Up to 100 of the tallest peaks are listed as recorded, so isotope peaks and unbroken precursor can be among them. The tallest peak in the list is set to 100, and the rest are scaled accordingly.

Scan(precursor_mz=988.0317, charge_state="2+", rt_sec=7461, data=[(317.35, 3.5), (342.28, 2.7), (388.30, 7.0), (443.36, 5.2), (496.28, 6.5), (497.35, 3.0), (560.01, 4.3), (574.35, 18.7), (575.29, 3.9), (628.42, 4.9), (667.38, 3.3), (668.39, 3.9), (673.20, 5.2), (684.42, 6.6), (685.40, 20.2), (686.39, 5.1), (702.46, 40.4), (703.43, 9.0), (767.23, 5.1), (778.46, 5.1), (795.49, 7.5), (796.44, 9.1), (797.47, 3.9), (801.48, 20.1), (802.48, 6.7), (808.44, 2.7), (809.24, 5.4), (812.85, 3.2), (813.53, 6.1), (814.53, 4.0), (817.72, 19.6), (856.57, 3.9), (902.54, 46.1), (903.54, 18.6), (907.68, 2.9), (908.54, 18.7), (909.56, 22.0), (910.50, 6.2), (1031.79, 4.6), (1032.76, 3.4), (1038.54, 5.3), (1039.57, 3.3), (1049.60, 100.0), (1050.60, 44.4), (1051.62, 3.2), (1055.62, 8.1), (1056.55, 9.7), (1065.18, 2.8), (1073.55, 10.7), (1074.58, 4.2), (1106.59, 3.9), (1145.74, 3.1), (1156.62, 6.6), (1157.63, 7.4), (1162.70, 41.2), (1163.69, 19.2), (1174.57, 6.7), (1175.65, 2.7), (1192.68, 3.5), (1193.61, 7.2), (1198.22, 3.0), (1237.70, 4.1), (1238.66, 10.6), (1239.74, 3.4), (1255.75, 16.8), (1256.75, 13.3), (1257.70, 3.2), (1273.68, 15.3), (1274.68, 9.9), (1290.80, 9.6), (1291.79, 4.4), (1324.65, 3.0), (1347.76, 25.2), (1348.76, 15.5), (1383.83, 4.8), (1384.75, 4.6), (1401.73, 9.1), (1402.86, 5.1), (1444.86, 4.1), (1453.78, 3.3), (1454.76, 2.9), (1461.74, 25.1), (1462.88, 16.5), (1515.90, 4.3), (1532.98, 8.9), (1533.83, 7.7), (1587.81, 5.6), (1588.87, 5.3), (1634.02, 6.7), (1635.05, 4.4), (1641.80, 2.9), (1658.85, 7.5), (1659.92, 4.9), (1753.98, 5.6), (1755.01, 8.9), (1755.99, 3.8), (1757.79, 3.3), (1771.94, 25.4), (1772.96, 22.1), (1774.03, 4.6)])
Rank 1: DLLTANGQIFTVQGEAIGK
P(correct): 99%
Not ruled out: nothing close
Molecular formula: C87H143N23O29 | Precursor mass error: +3.4 ppm | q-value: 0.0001 | From protein: Malate dehydrogenase (mdh, P61973) | Protein's organism: Bdellovibrio bacteriovorus | Order not fixed by the main ion series: D1-L3, G14-E15, G18-K19
Explained peaks:
- 1049.60: y10
- 902.54: y9
- 1050.60: y10 isotope
- 1162.70: y11
- 702.46: y7
- 1771.94: b17
- 1347.76: y13
- 1461.74: y14
- 1772.96: b17 isotope
- 909.56: b9-NH3
- 685.40: b7
- 801.48: y8
- 817.72: y16++
- 1163.69: y11 isotope
- 574.35: y6
- 908.54: b9-H2O
- 903.54: y9 isotope
- 1255.75: b12-H2O
- 1462.88: y14 isotope
- 1348.76: y13 isotope
- 1273.68: b12
- 1256.75: b12-H2O isotope
- 1073.55: b10
- 1274.68: b12 isotope
- 1056.55: b10-NH3
- 1290.80: y12
- 796.44: b8-NH3
- 1401.73: b13
- 703.43: y7 isotope
- 1755.01: b17-NH3
- 1532.98: y15
- 1055.62: b10-H2O
- 1533.83: y15 isotope
- 795.49: b8-H2O
- 1658.85: b16
- 1157.63: b11-NH3
- 388.30: y4
- 1174.57: b11
- 802.48: y8 isotope
- 1634.02: y16
- 1156.62: b11-H2O
- 684.42: y7-H2O
- 496.28: b5-H2O
- 910.50: b9-NH3 isotope
- 813.53: b8
- 1587.81: b15
- 1753.98: b17-H2O
- 1588.87: b15 isotope
- 443.36: b4
- 686.39: b7 isotope
- 1402.86: b13 isotope
- 628.42: b6
- 1659.92: b16 isotope
- 1383.83: b13-H2O
- 1291.79: y12 isotope
- 1635.05: y16 isotope
- 1515.90: y15-NH3
- 1074.58: b10 isotope
- 1444.86: y14-NH3
- 814.53: b8 isotope
- 575.29: y6 isotope
- 668.39: b7-NH3
- 797.47: b8-NH3 isotope
- 1755.99: b17-NH3 isotope
- 317.35: y3
- 667.38: b7-H2O
- 1145.74: y11-NH3
- 1641.80: b16-NH3
- 342.28: b3
- 1175.65: b11 isotope

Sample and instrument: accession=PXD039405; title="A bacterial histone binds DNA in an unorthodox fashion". Proteolysis: trypsin. Fragmented using CID. Expect fragment mass errors of up to 0.5 m/z.